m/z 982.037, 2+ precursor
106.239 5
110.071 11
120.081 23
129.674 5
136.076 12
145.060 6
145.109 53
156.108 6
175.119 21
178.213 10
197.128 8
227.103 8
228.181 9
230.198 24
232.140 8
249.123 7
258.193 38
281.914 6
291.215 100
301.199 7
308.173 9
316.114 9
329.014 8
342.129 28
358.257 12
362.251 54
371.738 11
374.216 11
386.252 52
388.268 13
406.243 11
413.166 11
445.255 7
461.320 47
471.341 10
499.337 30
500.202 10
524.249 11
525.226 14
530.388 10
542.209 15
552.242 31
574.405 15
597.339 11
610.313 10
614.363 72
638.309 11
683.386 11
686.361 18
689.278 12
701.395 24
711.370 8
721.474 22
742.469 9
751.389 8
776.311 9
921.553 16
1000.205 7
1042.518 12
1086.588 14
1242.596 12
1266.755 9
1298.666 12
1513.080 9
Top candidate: [iTRAQ4plex]-LQLDSPEDAEFIVAK[iTRAQ4plex]
Probability: 99%
Matched intensity: 65%
Bonds covered: 11 of 14
Species: Mus musculus
Observed mass: 1962.059 Da
Order taken from the database: P6-D8, A9-E10
Fragment annotation: 291.22 [y1], 362.25 [y2], 461.32 [y3], 574.41 [y4], 721.47 [y5], 921.55 [y7], 258.19 [b1], 386.25 [b2], 499.34 [b3], 614.36 [b4], 701.40 [b5], 1042.52 [b8], 1242.60 [b10], 597.34 [b4-NH3], 683.39 [b5-H2O], 230.20 [a1], 358.26 [a2], 471.34 [a3], 227.10 [PE internal], 316.11 [EDA internal], 342.13 [PED internal], 413.17 [PEDA internal], 542.21 [PEDAE internal], 689.28 [PEDAEF internal], 120.08 [imm. F], 145.11 [tag ion]

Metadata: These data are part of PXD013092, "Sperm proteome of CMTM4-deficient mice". Sample source (organism): Mus musculus. The peptides result from digestion with trypsin. Which instrument? Q Exactive.